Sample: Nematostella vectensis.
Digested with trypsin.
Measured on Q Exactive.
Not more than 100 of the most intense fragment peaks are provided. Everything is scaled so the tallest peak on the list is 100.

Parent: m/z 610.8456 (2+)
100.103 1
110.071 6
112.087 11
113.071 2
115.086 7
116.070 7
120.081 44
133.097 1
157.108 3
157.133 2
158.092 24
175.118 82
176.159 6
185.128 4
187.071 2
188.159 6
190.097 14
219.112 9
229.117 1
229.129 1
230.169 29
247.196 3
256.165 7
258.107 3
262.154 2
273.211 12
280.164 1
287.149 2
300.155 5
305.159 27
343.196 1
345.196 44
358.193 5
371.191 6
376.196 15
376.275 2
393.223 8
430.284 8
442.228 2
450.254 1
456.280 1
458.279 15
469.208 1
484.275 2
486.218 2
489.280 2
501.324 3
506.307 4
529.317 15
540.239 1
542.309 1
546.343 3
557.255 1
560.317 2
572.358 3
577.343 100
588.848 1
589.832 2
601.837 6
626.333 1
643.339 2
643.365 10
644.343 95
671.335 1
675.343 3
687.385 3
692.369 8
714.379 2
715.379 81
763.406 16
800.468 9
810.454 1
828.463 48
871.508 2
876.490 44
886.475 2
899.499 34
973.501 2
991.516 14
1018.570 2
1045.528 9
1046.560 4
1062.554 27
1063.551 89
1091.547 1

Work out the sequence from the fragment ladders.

For the precursor at m/z 610.8456 in charge state 2+, the neutral mass is 1219.677 Da.

The y series is read from the C-terminus and starts from water plus a proton (19.018):
y1 175.118: +156.100 = R
y3 393.223: +218.105 = possibly A + F (order not shown)
y4 506.307: +113.084 = L/I
y5 577.343: +71.036 = A
y6 692.369: +115.026 = D
y7 763.406: +71.037 = A
y8 876.490: +113.084 = L/I
Whole peptide (MH+) minus the last y ion: 344.19 = D with the terminal +229.16

b ions, from the N-terminus, starting at a proton (1.007):
b1 345.196: +344.189 = D with the terminal +229.16
b2 458.279: +113.083 = L/I
b3 529.317: +71.038 = A
b4 644.343: +115.026 = D
b5 715.379: +71.036 = A
b6 828.463: +113.084 = L/I
b7 899.499: +71.036 = A
b8 1046.560: +147.061 = F
The gap from the last b ion to the whole peptide (MH+, less water) is 156.11, which corresponds to R

The peptide (+229.16)-DLADALAFR is the match, with a theoretical mass of 1219.676 Da. Note that the steps do not separate L from I.

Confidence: 99%
Fragment assignments: Imm-R-NH3 = 112.09 | Imm-F = 120.08 | y1-H2O = 157.11 | int LA-CO = 157.13 | y1-NH3 = 158.09 | y1 = 175.12 | int LA = 185.13 | int AD = 187.07 | int AF = 219.11 | cleaved tag = 230.17 | int ALA = 256.17 | int ADA = 258.11 | int LAD = 300.16 | y2-NH3 = 305.16 | b1 = 345.20 | int LADA = 371.19 | y3-NH3 = 376.20 | y3 = 393.22 | a2 = 430.28 | b2 = 458.28 | y4-NH3 = 489.28 | a3 = 501.32 | y4 = 506.31 | b3 = 529.32 | y5-NH3 = 560.32 | y5 = 577.34 | precursor-H2O++ = 601.84 | b4-H2O = 626.33 | b4 = 644.34 | y6-NH3 = 675.34 | a5 = 687.39 | y6 = 692.37 | b5 = 715.38 | y7 = 763.41 | a6 = 800.47 | b6-H2O = 810.45 | b6 = 828.46 | a7 = 871.51 | y8 = 876.49 | b7 = 899.50 | a8 = 1018.57 | b8 = 1046.56